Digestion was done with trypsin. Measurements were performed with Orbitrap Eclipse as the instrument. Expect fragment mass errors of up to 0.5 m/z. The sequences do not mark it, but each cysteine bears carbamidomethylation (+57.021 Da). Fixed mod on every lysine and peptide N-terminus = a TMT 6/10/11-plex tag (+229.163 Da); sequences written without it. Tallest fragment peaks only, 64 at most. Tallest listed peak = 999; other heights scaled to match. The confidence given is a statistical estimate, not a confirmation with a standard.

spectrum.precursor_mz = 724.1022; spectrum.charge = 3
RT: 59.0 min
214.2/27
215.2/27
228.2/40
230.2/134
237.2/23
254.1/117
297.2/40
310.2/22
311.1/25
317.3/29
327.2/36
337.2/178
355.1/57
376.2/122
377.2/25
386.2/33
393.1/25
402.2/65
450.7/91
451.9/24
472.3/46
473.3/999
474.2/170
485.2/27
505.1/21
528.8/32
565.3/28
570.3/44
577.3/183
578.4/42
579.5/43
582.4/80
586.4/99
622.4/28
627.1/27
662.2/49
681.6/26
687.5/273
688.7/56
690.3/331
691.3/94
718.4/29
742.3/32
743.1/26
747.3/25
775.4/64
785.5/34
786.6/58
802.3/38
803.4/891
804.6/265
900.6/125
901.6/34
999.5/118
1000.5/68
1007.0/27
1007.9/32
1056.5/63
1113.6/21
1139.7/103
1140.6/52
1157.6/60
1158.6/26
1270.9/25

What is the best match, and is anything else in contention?
  SMEILPVGTLNVTLPK - very high

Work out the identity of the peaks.
mz,ion
237.2,y(2)++
317.3,b(1)
376.2,y(1)
377.2,y(1) M+1
450.7,y(6)++ or b(6)++
473.3,y(2)
474.2,y(2) M+1
528.8,b(8)++
570.3,b(9)-H2O++
577.3,b(3)
578.4,b(3) M+1
586.4,y(3)
687.5,y(4)
690.3,b(4)
691.3,b(4) M+1
786.6,y(5)
803.4,b(5)
804.6,b(5) M+1
900.6,y(6)
901.6,y(6) M+1
999.5,b(7)
1000.5,b(7) M+1
1056.5,b(8)
1139.7,b(9)-H2O
1140.6,b(9)-H2O M+1
1157.6,b(9)
1158.6,b(9) M+1

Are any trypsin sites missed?
No, none.

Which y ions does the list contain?
y1, y2, y3, y4, y5 and y6.